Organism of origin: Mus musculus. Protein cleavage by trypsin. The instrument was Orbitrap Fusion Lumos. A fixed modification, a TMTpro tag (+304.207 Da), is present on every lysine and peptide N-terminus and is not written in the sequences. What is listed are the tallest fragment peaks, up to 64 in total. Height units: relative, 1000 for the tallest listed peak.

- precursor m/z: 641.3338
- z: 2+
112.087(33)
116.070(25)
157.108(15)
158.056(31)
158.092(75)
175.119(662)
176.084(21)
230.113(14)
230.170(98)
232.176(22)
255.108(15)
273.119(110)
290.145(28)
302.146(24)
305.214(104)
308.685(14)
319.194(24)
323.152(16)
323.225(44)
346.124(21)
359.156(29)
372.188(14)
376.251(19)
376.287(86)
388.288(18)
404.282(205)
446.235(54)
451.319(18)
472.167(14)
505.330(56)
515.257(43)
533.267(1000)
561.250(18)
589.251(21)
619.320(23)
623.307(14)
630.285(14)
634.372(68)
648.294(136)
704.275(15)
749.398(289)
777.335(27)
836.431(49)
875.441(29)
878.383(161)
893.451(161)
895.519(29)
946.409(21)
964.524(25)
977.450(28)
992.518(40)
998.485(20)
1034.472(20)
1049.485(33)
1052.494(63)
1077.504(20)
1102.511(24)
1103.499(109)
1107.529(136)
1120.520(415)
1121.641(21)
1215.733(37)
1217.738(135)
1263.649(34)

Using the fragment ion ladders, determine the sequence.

Charge 2+ and m/z 641.3338 put the neutral mass of the precursor at 1280.653 Da.

From the C-terminus, the y series, with water plus one proton (19.018) as its origin:
y1 175.119: +156.101 = R
y2 290.145: +115.026 = D
y? 446.235: +156.090 = a gap, perhaps R, or G + V
y? 533.267: +87.032 = S
y? 648.294: +115.027 = D
y? 777.335: +129.041 = E
y? 878.383: +101.048 = T
Subtracting the last y ion from MH+: 403.28 = V with the terminal +304.21

From the N-terminus, the b series, with one proton (1.007) as its origin:
b1 404.282: +403.275 = V with the terminal +304.21
b2 505.330: +101.048 = T
b3 634.372: +129.042 = E
b4 749.398: +115.026 = D
b5 836.431: +87.033 = S
b6 893.451: +57.020 = G
b7 992.518: +99.067 = V
Gap between the last b ion and the whole peptide (MH+, less water): 271.13 = a gap, perhaps D + R

Sequence matched: VTEDSGVDR (theoretical mass 1280.653 Da).

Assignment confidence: 0.99
Marked peaks:
112.087: R-NH3 immonium
157.108: y1-H2O
158.092: y1-NH3
175.119: y1
273.119: y2-NH3
290.145: y2
305.214: whole tag
346.124: internal TED
359.156: internal DSGV
372.188: y3-NH3
376.287: a1
404.282: b1
446.235: y4
505.330: b2
515.257: y5-H2O
533.267: y5
630.285: y6-H2O
634.372: b3
648.294: y6
749.398: b4
777.335: y7
836.431: b5
875.441: b6-H2O
878.383: y8
893.451: b6
964.524: a7
992.518: b7